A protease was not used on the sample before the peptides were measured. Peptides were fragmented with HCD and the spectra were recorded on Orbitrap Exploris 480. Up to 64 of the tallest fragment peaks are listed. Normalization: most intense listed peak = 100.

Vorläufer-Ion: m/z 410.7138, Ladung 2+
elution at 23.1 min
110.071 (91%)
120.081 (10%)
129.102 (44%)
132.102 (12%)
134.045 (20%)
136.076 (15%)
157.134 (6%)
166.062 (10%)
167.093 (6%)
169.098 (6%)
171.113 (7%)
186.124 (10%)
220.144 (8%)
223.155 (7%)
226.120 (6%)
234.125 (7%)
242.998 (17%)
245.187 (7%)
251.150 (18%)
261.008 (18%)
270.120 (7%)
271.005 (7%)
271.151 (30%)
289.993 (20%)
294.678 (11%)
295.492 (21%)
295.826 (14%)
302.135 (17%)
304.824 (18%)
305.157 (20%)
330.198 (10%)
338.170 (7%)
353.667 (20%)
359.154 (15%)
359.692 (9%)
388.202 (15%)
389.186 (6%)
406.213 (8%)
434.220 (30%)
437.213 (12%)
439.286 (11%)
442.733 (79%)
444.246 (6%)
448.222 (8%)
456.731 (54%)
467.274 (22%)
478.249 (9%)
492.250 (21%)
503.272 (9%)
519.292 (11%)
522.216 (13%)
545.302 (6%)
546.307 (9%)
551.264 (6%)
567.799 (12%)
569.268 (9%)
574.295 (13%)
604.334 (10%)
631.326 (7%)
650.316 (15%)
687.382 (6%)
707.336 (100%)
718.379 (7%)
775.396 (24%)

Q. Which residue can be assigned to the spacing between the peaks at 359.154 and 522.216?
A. The separation is 163.062, consistent with tyrosine (Y) at residue mass 163.063.

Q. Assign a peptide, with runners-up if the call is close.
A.
#1 LGKYGPAD, 0.99

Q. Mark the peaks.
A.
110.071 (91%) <unassigned>
120.081 (10%) <unassigned>
129.102 (44%) <unassigned>
132.102 (12%) <unassigned>
134.045 (20%) <y1>
136.076 (15%) <imm Y>
157.134 (6%) <unassigned>
166.062 (10%) <unassigned>
167.093 (6%) <unassigned>
169.098 (6%) <unassigned>
171.113 (7%) <b2>
186.124 (10%) <unassigned>
220.144 (8%) <unassigned>
223.155 (7%) <unassigned>
226.120 (6%) <internal GPA>
234.125 (7%) <unassigned>
242.998 (17%) <unassigned>
245.187 (7%) <unassigned>
251.150 (18%) <unassigned>
261.008 (18%) <unassigned>
270.120 (7%) <unassigned>
271.005 (7%) <unassigned>
271.151 (30%) <unassigned>
289.993 (20%) <unassigned>
294.678 (11%) <unassigned>
295.492 (21%) <unassigned>
295.826 (14%) <unassigned>
302.135 (17%) <y3>
304.824 (18%) <unassigned>
305.157 (20%) <unassigned>
330.198 (10%) <unassigned>
338.170 (7%) <unassigned>
353.667 (20%) <unassigned>
359.154 (15%) <y4>
359.692 (9%) <unassigned>
388.202 (15%) <unassigned>
389.186 (6%) <unassigned>
406.213 (8%) <unassigned>
434.220 (30%) <unassigned>
437.213 (12%) <unassigned>
439.286 (11%) <unassigned>
442.733 (79%) <unassigned>
444.246 (6%) <unassigned>
448.222 (8%) <unassigned>
456.731 (54%) <unassigned>
467.274 (22%) <unassigned>
478.249 (9%) <unassigned>
492.250 (21%) <unassigned>
503.272 (9%) <unassigned>
519.292 (11%) <b5>
522.216 (13%) <y5>
545.302 (6%) <unassigned>
546.307 (9%) <unassigned>
551.264 (6%) <unassigned>
567.799 (12%) <unassigned>
569.268 (9%) <unassigned>
574.295 (13%) <unassigned>
604.334 (10%) <unassigned>
631.326 (7%) <unassigned>
650.316 (15%) <y6>
687.382 (6%) <b7>
707.336 (100%) <y7>
718.379 (7%) <unassigned>
775.396 (24%) <unassigned>
Likely co-fragmented peptide: RNPVHNGHALL (3+), giving y1 132.102, y2 245.187, b2 271.151, b4 467.274, b5 604.334, b6 718.379, b7 775.396